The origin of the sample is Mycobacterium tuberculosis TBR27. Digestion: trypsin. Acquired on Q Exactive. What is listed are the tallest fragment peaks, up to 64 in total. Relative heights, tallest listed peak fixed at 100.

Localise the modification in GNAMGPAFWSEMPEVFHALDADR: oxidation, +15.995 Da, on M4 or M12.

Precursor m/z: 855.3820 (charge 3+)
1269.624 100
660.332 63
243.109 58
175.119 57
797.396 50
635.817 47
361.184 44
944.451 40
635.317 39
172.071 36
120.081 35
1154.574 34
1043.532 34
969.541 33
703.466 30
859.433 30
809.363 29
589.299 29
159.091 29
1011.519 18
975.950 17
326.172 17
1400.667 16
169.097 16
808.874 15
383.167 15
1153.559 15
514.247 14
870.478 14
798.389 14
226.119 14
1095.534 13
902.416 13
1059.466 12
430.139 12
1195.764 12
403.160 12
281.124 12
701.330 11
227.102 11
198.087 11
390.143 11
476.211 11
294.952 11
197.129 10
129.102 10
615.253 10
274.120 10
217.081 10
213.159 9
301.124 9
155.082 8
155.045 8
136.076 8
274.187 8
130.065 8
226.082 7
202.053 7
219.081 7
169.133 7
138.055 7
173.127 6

With the modification on M4 there is a fit to b4 at 390.143, y14^2 at 808.874 and y12 at 1400.667; with it on M12 there is not. The modification is placed on M4, which gives GNAM[Oxidation]GPAFWSEMPEVFHALDADR.

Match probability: 0.99
Peak annotations:
* 175.12 = y1
* 361.18 = y3
* 476.21 = y4
* 589.30 = y5
* 660.33 = y6
* 797.40 = y7
* 944.45 = y8
* 1043.53 = y9
* 1269.62 = y11
* 635.32 = y11^2
* 1400.67 = y12
* 808.87 = y14^2
* 172.07 = b2
* 243.11 = b3
* 390.14 = b4
* 615.25 = b7
* 1154.57 = y10-H2O
* 155.05 = b2-NH3
* 226.08 = b3-NH3
* 383.17 = b5-CH4SO
* 430.14 = b5-NH3
* 155.08 = internal GP
* 169.10 = internal PA
* 217.08 = internal SE
* 219.08 = internal AM[Oxidation]
* 226.12 = internal GPA
* 227.10 = internal PE
* 274.12 = internal WS
* 326.17 = internal PEV
* 403.16 = internal WSE
* 120.08 = imm. F
* 159.09 = imm. W
* 635.82 = y11^2 M+1
* 798.39 = y7 M+1